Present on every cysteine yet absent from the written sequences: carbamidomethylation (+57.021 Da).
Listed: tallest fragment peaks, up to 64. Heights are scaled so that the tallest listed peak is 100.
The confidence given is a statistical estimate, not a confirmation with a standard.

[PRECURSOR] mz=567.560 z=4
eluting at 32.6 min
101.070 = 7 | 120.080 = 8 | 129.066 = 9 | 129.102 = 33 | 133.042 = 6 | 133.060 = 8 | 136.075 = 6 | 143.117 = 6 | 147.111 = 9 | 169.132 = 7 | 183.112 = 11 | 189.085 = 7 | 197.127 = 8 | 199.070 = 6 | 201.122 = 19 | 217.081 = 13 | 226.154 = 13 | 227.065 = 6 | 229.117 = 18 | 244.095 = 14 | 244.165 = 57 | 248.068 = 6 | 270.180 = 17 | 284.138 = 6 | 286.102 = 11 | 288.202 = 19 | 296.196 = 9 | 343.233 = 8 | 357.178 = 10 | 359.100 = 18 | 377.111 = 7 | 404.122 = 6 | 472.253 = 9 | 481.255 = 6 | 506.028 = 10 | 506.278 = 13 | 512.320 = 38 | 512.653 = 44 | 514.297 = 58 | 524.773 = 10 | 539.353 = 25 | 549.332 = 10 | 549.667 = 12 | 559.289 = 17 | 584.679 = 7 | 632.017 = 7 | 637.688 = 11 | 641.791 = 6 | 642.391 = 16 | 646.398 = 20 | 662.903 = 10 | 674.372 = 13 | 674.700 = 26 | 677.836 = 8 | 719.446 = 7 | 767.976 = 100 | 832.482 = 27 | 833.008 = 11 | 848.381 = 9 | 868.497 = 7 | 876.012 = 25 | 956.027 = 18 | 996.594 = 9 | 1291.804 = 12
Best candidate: LDQCSEPLVRPSAFKPVVPK
P(correct): 99%
Also possible: n/a
PTMs: only the fixed ones | Chemical formula: C102H167N27O29S | Matched intensity: 58% | Bond coverage: 10 of 19 | Residues whose order the peaks leave open: L1-D2, S5-E6, V9-K15, P16-V17
Peak annotations: 767.976 y14++, 244.165 y2+, 512.653 y14+++ iso1, 512.320 y14+++, 129.102 y1-H2O+, 539.353 y5+, 876.012 y16++, 201.122 a2+, 956.027 y17++, 229.117 b2+, 359.100 internal-CSE-H2O, 270.180 y5++, 226.154 y2-H2O+, 217.081 internal-SE, 637.688 y17+++, 357.178 b3+, 662.903 y12++, 147.111 y1+, 296.196 internal-PVV, 120.080 imm(F), 343.233 y3+, 197.127 internal-PV, 169.132 internal-PV-CO, 189.085 internal-SE-CO, 377.111 internal-CSE, 719.446 y13++, 101.070 imm(Q), 199.070 internal-SE-H2O, 133.042 imm(C(cam)), 404.122 internal-DQC, 248.068 internal-CS

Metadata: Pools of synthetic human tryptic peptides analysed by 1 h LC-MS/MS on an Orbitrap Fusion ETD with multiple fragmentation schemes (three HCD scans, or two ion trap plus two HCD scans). The sample: run type: standard. These are HCD spectra. Sample: chemically synthesised peptides.